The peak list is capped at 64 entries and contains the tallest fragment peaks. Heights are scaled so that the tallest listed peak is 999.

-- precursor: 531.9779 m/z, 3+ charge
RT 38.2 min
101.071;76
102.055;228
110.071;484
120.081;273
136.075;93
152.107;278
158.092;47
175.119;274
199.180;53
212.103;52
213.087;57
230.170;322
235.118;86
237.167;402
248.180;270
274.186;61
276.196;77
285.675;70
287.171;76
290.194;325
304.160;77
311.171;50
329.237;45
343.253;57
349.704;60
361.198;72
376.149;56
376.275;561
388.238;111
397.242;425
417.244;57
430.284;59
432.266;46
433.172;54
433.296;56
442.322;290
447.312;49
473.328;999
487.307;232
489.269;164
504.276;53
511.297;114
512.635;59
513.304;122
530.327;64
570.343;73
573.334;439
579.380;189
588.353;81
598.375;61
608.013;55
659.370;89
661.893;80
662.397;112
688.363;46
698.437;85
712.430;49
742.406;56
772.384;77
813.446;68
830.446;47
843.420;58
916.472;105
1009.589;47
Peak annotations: 175.12 y1 +R, 573.33 y5, 287.17 y5^2, 688.36 y6 +D, 916.47 y8 +DI, 343.25 b1 +[TMT6plex]-I, 442.32 b2 +V, 579.38 b3 +H, 290.19 b3^2, 397.24 b5^2 +VD, 511.30 b7^2 +ID, 158.09 y1-NH3, 388.24 b5-H2O^2, 110.07 imm. H, 230.17 whole tag
Candidates:
* [TMT6plex]-IVHVDIDPTSIR - 0.99
Mods: a TMT 6/10/11-plex tag on the N-terminus; Theoretical neutral mass: 1592.9089 Da; Precursor mass error: +1.9 ppm; Explained intensity: 35%; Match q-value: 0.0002

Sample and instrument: The origin of the sample is Oceanidesulfovibrio marinus. Sample details: run type: fraction series; strain: CS1; material: cells. The digest was prepared with trypsin. These are HCD spectra acquired on Q Exactive Plus.